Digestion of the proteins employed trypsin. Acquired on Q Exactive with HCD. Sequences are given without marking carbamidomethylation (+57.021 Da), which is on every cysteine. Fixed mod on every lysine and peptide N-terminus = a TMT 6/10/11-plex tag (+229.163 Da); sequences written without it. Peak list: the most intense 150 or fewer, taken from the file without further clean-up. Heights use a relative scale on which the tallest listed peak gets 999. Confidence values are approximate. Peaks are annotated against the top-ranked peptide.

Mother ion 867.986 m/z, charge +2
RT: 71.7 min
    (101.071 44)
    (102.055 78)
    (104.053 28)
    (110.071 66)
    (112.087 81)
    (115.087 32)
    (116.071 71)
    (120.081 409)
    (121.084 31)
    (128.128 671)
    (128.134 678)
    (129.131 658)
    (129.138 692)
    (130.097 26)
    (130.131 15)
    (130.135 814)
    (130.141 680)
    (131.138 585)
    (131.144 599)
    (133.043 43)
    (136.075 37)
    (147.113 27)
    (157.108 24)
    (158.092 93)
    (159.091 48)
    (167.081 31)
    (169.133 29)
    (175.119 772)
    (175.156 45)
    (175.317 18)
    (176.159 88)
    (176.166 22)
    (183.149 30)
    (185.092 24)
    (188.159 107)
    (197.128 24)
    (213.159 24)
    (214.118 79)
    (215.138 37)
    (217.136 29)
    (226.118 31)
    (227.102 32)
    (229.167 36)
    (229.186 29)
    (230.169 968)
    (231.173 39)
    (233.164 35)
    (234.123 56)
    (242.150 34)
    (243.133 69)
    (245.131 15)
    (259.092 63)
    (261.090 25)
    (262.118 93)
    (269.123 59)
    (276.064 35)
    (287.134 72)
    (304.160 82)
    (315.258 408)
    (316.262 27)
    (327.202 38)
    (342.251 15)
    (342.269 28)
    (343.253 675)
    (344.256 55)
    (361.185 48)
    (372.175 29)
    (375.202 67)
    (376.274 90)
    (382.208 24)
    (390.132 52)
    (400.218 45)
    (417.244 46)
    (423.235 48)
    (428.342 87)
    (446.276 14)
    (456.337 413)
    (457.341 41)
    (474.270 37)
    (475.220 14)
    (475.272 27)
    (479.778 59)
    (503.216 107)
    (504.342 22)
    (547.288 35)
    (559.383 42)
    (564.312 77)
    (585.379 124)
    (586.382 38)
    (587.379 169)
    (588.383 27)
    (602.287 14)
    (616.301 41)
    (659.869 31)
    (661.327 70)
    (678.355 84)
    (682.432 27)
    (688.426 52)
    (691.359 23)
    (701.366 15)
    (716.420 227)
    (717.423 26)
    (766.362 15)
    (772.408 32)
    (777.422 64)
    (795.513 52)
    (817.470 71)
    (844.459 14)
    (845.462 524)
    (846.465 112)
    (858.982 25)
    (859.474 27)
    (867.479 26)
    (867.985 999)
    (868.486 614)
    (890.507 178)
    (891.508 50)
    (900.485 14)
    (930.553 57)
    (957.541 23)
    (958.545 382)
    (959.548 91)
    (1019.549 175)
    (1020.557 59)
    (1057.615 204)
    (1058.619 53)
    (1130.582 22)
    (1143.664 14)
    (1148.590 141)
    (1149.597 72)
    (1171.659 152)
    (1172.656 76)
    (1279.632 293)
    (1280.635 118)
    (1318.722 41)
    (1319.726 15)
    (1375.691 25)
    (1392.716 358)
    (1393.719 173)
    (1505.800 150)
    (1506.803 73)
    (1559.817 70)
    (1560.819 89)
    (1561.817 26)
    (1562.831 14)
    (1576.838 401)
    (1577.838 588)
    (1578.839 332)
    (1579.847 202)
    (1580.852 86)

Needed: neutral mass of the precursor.
First m/z − 1.00728, then × 2: 1733.957 Da.

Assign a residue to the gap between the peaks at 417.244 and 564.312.
The gap is 147.068, which matches phenylalanine (F), residue mass 147.068.

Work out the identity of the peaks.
{"175.119": "y1", "304.160": "y2", "417.244": "y3", "564.312": "y4", "678.355": "y5", "777.422": "y6", "890.507": "y7", "1019.549": "y8", "1148.590": "y9", "1279.632": "y10", "1392.716": "y11", "343.253": "b1", "456.337": "b2", "587.379": "b3", "716.420": "b4", "845.462": "b5", "958.545": "b6", "1057.615": "b7", "1171.659": "b8", "1318.722": "b9", "157.108": "y1-18", "158.092": "y1-17", "287.134": "y2-17", "400.218": "y3-17", "547.288": "y4-17", "661.327": "y5-17", "1130.582": "y9-18", "1375.691": "y11-17", "315.258": "a1", "428.342": "a2", "559.383": "a3", "688.426": "a4", "817.470": "a5", "930.553": "a6", "1143.664": "a8", "858.982": "prec-18(2+)", "867.985": "prec(2+)", "213.159": "int LV", "214.118": "int VN", "215.138": "int EL-28", "217.136": "int LM-28", "234.123": "int NF-28", "243.133": "int EL", "245.131": "int LM", "259.092": "int EE", "261.090": "int ME", "262.118": "int NF", "327.202": "int LVN", "361.185": "int VNF", "372.175": "int EEL", "375.202": "int NFI", "390.132": "int MEE", "474.270": "int LVNF", "503.216": "int LMEE", "102.055": "immonium E", "104.053": "immonium M", "112.087": "immonium R-17", "120.081": "immonium F", "230.169": "tag ion", "128.128": "reporter", "128.134": "reporter", "129.131": "reporter", "129.138": "reporter", "130.131": "reporter", "130.135": "reporter", "130.141": "reporter", "131.138": "reporter", "131.144": "reporter", "121.084": "immonium F M+1", "231.173": "tag ion M+1", "316.262": "a1 M+1", "344.256": "b1 M+1", "457.341": "b2 M+1", "588.383": "b3 M+1", "717.423": "b4 M+1", "846.465": "b5 M+1", "868.486": "prec(2+) M+1", "891.508": "y7 M+1", "959.548": "b6 M+1", "1020.557": "y8 M+1", "1058.619": "b7 M+1", "1149.597": "y9 M+1", "1172.656": "b8 M+1", "1280.635": "y10 M+1", "1319.726": "b9 M+1", "1393.719": "y11 M+1"}

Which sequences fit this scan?
LLMEELVNFIER
P(correct): 99%
Lower-ranked matches: -